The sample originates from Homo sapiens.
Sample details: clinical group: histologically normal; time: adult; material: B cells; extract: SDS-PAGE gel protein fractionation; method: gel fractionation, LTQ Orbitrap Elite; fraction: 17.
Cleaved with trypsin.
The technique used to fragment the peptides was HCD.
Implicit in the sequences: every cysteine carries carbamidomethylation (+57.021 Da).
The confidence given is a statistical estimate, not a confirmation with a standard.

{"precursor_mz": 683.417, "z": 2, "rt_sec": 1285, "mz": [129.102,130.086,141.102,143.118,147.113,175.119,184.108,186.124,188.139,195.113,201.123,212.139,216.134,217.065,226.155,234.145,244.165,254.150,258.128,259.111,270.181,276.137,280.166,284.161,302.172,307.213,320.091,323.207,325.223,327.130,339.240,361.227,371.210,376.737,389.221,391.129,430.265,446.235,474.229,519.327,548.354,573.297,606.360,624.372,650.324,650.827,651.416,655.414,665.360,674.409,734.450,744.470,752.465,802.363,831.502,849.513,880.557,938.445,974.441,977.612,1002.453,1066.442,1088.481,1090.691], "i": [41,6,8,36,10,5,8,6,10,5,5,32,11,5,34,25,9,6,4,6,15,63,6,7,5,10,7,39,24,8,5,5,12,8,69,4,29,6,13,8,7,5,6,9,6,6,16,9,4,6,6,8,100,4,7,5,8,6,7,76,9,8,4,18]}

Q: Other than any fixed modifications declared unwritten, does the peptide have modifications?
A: Yes. Mods: oxidation on M1.

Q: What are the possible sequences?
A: M[Oxidation]KLPKPPKPVSK
Chance of being right: 0.99
Alternative assignments: -

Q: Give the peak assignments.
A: y1-H2O 129.102, y1-NH3 130.086, y1 147.113, int. PP 195.113, b2-CH4SO 212.139, y2-H2O 216.134, int. PK 226.155, y2 234.145, b2-H2O 258.128, b2-NH3 259.111, b2 276.137, int. PVS 284.161, int. PKP 323.207, b3-CH4SO 325.223, int. KLP 339.240, a3 361.227, b3-H2O 371.210, y7(2+) 376.737, b3 389.221, y4 430.265, int. PPKPV 519.327, int. PKPPK 548.354, int. PPKPVS 606.360, precursor-CH4SO(2+) 651.416, y6 655.414, precursor-H2O(2+) 674.409, y7-H2O 734.450, y7 752.465, y8 880.557, y9 977.612, y10 1090.691

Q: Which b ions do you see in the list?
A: b2 and b3.

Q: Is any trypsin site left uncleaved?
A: No cut occurred after K2, so the count is 1.

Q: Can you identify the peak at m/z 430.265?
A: That's y4 at m/z 430.265, in other words the last 4 residues (PVSK), charge 1+.

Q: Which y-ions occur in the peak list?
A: y1, y2, y4, y6, y7, y8, y9 and y10.